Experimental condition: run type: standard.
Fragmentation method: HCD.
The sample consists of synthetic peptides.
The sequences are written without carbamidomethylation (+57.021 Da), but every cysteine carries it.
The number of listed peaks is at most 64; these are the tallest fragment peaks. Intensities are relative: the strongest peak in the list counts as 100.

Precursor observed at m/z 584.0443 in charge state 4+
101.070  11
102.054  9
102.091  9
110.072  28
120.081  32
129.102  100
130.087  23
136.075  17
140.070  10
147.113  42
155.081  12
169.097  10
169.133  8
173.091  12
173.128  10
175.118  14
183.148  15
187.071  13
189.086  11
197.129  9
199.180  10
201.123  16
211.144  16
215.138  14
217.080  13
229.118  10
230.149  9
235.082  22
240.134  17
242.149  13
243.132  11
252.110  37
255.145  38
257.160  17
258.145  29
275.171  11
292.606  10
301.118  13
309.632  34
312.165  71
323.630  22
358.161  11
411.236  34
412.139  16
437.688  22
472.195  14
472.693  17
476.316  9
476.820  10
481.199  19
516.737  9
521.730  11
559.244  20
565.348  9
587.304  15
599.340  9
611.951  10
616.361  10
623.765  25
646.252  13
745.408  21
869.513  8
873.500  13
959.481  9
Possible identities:
- NHCPHLDSVGEITKEDLIQK, probability 0.99
Mods: only the fixed ones; Elemental formula: C99H161N29O34S; Explained intensity: 49%; Backbone bonds with an ion: 12 of 19; Precursor neutral mass: 2332.148 Da; Order taken from the database: N1-H2, P4-H5, L6-D7, V9-G10, I12-T13, D16-I18
Annotation: {"101.07": "imm Q", "102.05": "imm E", "110.07": "imm H", "129.10": "y1-H2O", "130.09": "y1-NH3", "147.11": "y1", "235.08": "b2-NH3", "252.11": "b2", "257.16": "y2-H2O", "258.15": "y2-NH3", "275.17": "y2", "323.63": "b5²⁺", "358.16": "internal-EDL", "412.14": "b3", "437.69": "b7²⁺", "472.20": "b8-H2O²⁺", "472.69": "b8-NH3²⁺", "481.20": "b8²⁺", "521.73": "b9-H2O²⁺", "559.24": "b10²⁺", "599.34": "y5-NH3", "616.36": "y5", "623.77": "b11²⁺", "646.25": "b5", "745.41": "y6", "873.50": "y7"}